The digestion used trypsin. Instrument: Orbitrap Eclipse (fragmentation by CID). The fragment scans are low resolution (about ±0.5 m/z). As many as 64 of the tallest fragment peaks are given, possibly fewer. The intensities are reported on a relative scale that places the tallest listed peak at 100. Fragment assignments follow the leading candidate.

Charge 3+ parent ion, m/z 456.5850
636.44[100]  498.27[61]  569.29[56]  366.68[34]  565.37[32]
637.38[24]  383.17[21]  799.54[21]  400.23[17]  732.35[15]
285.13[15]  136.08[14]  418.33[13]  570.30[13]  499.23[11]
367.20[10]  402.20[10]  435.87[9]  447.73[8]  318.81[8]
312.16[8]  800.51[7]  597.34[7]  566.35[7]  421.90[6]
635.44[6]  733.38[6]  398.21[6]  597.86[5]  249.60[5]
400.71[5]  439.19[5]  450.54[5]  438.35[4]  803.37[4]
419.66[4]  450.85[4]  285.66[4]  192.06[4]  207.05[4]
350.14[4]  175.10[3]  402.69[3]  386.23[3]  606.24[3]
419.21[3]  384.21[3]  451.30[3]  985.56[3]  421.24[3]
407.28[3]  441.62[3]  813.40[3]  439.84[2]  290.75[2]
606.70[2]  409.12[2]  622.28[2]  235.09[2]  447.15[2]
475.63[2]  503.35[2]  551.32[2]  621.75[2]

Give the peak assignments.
{"175.10": "y1", "312.16": "y2", "383.17": "y3", "498.27": "y4", "249.60": "y4²⁺", "569.29": "y5", "285.13": "y5²⁺", "732.35": "y6", "366.68": "y6²⁺", "803.37": "y7", "402.20": "y7²⁺", "418.33": "b1", "565.37": "b2", "636.44": "b3", "799.54": "b4", "400.23": "b4²⁺", "435.87": "b5²⁺", "985.56": "b6", "597.34": "b8²⁺", "136.08": "imm. Y", "384.21": "y3+i", "419.21": "b1+i", "499.23": "y4+i", "566.35": "b2+i", "570.30": "y5+i", "637.38": "b3+i", "733.38": "y6+i", "800.51": "b4+i"}

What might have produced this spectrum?
(tmtpro)-LFAYADAHR 99%